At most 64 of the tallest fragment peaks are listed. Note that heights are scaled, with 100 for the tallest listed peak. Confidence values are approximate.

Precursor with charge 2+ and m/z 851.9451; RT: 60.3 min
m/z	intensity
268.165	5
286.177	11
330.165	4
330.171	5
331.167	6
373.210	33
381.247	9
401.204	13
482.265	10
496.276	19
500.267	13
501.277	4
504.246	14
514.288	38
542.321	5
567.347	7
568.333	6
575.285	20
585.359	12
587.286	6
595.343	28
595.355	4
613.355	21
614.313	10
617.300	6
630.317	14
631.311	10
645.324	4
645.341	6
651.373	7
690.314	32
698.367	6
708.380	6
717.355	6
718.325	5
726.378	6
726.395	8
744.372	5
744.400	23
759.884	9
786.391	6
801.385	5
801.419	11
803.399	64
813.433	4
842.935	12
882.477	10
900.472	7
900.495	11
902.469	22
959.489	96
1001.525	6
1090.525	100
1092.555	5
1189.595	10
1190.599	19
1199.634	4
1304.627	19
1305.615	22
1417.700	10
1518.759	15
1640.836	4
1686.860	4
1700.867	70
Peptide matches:
#1 IATLDVMGVLDAMPEK [99%]
Modifications: none | Calculated monoisotopic mass: 1701.8681 Da | Precursor mass error: +4.4 ppm | Intensity explained: 69% | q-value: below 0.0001 | Source protein: OmpH family outer membrane protein (D1631_04805, A0A3M7LE65) | Protein positions: 25-40 | Order not shown by the fragments: I1-A2, P14-K16
What each peak is: 268.165 is b3-H2O; 286.177 is b3; 330.165 is internal-TLD; 373.210 is y3; 381.247 is b4-H2O; 401.204 is internal-ATLD; 496.276 is b5-H2O; 504.246 is y4; 514.288 is b5; 575.285 is y5; 585.359 is a6; 595.343 is b6-H2O; 613.355 is b6; 690.314 is y6; 726.378 is b7-H2O; 744.400 is b7; 759.884 is y14++; 786.391 is y15-H2O++; 801.419 is b8; 803.399 is y7; 842.935 is precursor-H2O++; 882.477 is b9-H2O; 900.495 is b9; 902.469 is y8; 959.489 is y9; 1090.525 is y10; 1189.595 is y11; 1199.634 is b12; 1304.627 is y12; 1417.700 is y13; 1518.759 is y14

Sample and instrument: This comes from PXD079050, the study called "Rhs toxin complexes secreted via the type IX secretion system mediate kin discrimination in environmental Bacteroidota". Sampled organism(s): Chryseobacterium nematophagum. Experimental condition: material: culture supernatant (secreted proteins); time: overnight culture; extract: TCA precipitation. Digestion of the proteins employed trypsin. Analysis was carried out on timsTOF HT.